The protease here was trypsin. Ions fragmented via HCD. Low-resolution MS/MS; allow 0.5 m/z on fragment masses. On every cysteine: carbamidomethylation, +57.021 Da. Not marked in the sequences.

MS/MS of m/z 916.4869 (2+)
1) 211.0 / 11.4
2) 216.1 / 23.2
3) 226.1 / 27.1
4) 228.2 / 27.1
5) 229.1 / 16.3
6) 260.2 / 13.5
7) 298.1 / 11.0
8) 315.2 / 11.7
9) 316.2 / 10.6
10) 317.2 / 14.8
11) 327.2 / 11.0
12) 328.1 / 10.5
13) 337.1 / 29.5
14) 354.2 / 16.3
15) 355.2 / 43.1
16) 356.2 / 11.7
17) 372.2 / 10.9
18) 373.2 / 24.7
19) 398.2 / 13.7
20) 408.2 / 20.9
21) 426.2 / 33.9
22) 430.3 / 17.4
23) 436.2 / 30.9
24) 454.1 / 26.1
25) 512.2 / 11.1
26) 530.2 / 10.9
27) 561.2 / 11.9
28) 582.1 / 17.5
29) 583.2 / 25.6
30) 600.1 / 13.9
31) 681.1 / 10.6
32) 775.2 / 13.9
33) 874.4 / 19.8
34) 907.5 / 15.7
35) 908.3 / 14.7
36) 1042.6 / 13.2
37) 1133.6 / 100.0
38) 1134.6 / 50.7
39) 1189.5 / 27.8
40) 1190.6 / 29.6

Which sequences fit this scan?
{"QVGSVEVPQEAFMAVLK": "high, 98%"}

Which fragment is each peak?
211.0 = b2-NH3; 228.2 = b2; 260.2 = y2; 354.2 = b4-H2O; 355.2 = b4-NH3; 356.2 = b4-NH3+i; 372.2 = b4; 430.3 = y4; 454.1 = b5-NH3; 561.2 = y5; 1133.6 = y10; 1134.6 = y10+i

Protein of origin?
Elongation factor 4 (lepA, P37949), residues 588 to 604.

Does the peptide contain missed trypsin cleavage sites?
Missed cleavages: none.

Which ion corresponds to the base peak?
The peak at m/z 1133.6 is assigned to y10, which represents the last 10 residues (PQEAFMAVLK), charge 1+.